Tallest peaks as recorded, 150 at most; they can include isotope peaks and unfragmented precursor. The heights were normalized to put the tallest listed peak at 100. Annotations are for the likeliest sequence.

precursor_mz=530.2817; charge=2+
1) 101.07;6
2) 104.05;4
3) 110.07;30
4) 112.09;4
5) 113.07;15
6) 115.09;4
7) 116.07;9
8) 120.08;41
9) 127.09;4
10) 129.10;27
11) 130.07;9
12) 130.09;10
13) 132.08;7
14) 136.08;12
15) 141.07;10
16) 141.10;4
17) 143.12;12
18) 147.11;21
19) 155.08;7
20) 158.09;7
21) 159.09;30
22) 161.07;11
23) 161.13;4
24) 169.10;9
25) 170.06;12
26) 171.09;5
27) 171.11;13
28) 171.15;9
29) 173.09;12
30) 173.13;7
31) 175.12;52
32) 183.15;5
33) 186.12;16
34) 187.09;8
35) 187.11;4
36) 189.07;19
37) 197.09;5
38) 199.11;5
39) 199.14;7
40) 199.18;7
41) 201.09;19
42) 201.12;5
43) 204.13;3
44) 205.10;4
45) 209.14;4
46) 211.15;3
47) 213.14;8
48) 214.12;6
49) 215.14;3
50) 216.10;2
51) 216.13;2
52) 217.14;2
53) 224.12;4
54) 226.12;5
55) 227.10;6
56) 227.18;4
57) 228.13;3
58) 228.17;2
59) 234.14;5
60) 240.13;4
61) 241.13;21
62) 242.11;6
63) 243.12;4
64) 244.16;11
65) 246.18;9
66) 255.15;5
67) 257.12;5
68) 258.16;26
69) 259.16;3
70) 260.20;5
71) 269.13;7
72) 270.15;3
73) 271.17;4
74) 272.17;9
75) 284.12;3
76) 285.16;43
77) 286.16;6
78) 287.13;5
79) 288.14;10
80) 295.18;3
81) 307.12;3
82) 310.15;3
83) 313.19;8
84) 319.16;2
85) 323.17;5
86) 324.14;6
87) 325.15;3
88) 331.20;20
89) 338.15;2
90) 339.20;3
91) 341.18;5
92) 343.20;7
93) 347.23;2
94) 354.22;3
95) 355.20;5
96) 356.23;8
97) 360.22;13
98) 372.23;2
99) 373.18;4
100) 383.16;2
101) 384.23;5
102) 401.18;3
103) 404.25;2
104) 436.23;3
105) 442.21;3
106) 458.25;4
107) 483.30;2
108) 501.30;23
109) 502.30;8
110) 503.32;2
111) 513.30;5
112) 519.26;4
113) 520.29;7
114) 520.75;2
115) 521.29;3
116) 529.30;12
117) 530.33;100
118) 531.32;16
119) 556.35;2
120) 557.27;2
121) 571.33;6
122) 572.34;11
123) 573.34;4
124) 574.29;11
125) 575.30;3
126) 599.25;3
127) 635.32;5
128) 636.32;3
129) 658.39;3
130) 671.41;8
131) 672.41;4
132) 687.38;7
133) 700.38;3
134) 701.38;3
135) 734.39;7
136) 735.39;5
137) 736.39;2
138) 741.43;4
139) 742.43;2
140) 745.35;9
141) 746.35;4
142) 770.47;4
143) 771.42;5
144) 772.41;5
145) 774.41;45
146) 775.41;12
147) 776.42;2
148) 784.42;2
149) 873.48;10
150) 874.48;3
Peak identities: [(175.12, "y_1"), (574.29, "y_5"), (687.38, "y_6"), (774.41, "y_7"), (873.48, "y_8"), (373.18, "b_3"), (158.09, "y_1-NH3"), (401.18, "y_3-NH3"), (557.27, "y_5-NH3"), (258.16, "a_2"), (101.07, "imm(Q)"), (112.09, "imm(R-NH3)"), (159.09, "imm(W)"), (259.16, "a_2+i"), (575.30, "y_5+i"), (775.41, "y_7+i"), (776.42, "y_7+2i"), (874.48, "y_8+i")]
Candidate peptides:
#1 WVSLGVQDR, confident, 99%
Modified residues: none
Theoretical neutral mass: 1058.5509 Da
Precursor mass error: -1.9 ppm
Explained intensity: 18%
Cleavages seen: 5 of 8
Source protein: Protein fmp-52, mitochondrial (fmp-52, Q9P5L2)
Protein positions: 188-196
Observed mass: 1058.549 Da

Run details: The sample was prepared from Neurospora crassa. Sample details: strain: FGSC 2489; genotype: wild type; medium: Vogel's salts, pre-grown on 2% sucrose; treatment: glucomannodextrins; dose: 2 mM; time: 2 minute. Proteolytic enzyme: trypsin. Acquired on Q Exactive.